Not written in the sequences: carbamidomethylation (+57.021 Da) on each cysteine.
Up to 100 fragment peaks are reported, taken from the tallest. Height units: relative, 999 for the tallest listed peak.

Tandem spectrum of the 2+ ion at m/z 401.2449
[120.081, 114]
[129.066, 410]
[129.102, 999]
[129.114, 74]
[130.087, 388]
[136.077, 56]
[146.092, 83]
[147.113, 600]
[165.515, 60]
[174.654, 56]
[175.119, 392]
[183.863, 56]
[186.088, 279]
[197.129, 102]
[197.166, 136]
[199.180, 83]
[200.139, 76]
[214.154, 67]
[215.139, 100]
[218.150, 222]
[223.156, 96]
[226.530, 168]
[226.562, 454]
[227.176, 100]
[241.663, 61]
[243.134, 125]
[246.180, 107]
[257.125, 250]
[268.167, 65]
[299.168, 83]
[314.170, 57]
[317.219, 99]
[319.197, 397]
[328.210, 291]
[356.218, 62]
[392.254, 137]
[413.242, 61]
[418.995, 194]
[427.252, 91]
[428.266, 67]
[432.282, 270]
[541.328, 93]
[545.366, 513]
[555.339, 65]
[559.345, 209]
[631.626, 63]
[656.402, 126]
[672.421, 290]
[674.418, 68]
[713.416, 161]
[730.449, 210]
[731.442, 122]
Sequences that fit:
1. AGQLLTAK, 99%
PTMs: none | Monoisotopic mass: 800.4756 Da | Share of listed intensity explained: 59% | Bond coverage: 7 of 7 | Protein: Importin N-terminal domain-containing protein (FOMPIDRAFT_1141460, S8G104)
Peak labels:
ion	m/z
y_1-H2O	129.102
y_1	147.113
y_5	545.366
b_2	129.066
y_3	319.197
y_1-NH3	130.087
y_6-H2O 2+	328.210
internal GQ	186.088
y_4	432.282
b_3	257.125
y_2	218.150
y_7	730.449
y_7-NH3	713.416
y_6-NH3	656.402
internal LT-H2O	197.129
internal LT	215.139
internal LL	227.176
internal LL-CO	199.180
y_2-H2O	200.139

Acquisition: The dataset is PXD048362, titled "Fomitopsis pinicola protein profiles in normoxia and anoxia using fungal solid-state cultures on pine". Biological source: Fomitopsis pinicola. Proteins were digested with trypsin. MS/MS acquired on Orbitrap Exploris 480.